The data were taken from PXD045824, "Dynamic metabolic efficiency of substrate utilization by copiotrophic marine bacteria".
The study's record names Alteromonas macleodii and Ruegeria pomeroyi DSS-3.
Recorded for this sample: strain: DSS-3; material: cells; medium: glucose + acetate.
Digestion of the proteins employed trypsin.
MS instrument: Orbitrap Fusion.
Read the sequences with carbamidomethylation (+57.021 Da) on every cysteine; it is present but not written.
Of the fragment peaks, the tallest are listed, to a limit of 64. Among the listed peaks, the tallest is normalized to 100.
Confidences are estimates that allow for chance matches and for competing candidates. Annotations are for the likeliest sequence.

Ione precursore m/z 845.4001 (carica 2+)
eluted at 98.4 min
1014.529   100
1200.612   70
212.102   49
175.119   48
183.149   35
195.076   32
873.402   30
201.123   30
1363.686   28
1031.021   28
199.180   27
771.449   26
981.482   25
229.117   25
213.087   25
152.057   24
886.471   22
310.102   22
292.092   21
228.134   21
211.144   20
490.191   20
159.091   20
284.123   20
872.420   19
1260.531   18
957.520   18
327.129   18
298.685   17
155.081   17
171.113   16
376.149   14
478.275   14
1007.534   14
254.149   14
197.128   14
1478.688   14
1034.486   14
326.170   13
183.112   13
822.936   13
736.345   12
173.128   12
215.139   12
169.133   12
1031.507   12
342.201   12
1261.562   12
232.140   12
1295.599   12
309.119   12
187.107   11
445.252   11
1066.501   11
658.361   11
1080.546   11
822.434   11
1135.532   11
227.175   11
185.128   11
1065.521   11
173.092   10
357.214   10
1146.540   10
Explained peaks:
175.119: y1+
232.140: y2+
445.252: y4+
658.361: y6+
771.449: y7+
886.471: y8+
1014.529: y10+
1200.612: y11+
1363.686: y12+
1478.688: y13+
212.102: b2+
327.129: b3+
490.191: b4+
195.076: b2-NH3+
309.119: b3-H2O+
310.102: b3-NH3+
201.123: int. DL-CO
213.087: int. PD
228.134: int. LN
229.117: int. DL
376.149: int. PDY
159.091: imm. W
Rank 1: NPDYWGADLNVNVGR
Reliability: 99%
Mods: none
Formula: C74H108N22O24
Precursor mass error: -3.0 ppm
Share of listed intensity explained: 49%
Protein: Oligopeptide/dipeptide uptake family ABC transporter, periplasmic substrate-binding protein (yejA, Q5LMM6)
Protein positions: 269-283
Taxon: Ruegeria pomeroyi
Measured neutral mass: 1688.786 Da
Order taken from the database: N1-P2, G6-A7, N10-V11, N12-V13